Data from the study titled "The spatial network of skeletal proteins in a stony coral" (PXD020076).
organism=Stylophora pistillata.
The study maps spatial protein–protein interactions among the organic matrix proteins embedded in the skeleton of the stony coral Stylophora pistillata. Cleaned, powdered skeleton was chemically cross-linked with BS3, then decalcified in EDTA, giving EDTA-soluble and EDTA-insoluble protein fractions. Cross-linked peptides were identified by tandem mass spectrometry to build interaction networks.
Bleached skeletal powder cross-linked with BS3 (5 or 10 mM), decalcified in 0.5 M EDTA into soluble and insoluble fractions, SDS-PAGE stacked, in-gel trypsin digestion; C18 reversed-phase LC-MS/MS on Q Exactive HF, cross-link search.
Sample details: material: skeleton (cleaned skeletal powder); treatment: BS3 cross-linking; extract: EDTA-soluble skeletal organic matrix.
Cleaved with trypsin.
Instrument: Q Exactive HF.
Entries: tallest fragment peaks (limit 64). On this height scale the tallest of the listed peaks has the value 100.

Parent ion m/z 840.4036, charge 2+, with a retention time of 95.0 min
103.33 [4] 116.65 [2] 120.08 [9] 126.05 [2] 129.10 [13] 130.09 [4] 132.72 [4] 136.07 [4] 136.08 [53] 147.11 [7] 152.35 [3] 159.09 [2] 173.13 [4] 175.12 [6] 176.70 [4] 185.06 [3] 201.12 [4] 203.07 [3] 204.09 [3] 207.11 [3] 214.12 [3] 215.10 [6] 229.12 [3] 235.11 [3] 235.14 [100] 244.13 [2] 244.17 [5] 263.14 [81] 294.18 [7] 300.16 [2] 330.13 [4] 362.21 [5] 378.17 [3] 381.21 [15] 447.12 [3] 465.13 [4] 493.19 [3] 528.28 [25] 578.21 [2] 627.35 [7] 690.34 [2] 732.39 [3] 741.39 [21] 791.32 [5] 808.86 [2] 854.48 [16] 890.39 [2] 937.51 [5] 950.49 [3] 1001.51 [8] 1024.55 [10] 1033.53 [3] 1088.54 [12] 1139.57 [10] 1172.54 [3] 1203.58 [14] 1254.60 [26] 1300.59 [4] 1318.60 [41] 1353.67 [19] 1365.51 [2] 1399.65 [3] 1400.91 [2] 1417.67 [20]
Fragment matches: immonium F at 120.08, y1-18 at 129.10, y1-17 at 130.09, immonium Y at 136.08, y1 at 147.11, int(DS-18) at 185.06, int(DS) at 203.07, int(FS-28) at 207.11, int(NV) at 214.12, int(VD) at 215.10, int(FS) at 235.11, a2 at 235.14, b2 at 263.14, y2 at 294.18, int(VDD) at 330.13, b3 at 362.21, int(YVD) at 378.17, y3 at 381.21, int(DDSM(ox)) at 465.13, int(YVDD) at 493.19, y4 at 528.28, y5 at 627.35, y6 at 741.39, y7 at 854.48, y8-64 at 937.51, y8 at 1001.51, y9-64 at 1024.55, y9 at 1088.54, y10-64 at 1139.57, y10 at 1203.58, y11-64 at 1254.60, y11-18 at 1300.59, y11 at 1318.60, y12-64 at 1353.67, y12-18 at 1399.65, y12 at 1417.67
Assignment: VYVDDSM(ox)INVFSFK 0.99
Chemical formula: C77H114N16O24S
Calculated monoisotopic mass: 1678.7913 Da
Error: +0.8 ppm
Matched intensity: 87%
Cleavages seen: 12 of 13
Taxon: Stylophora pistillata
Neutral mass: 1678.793 Da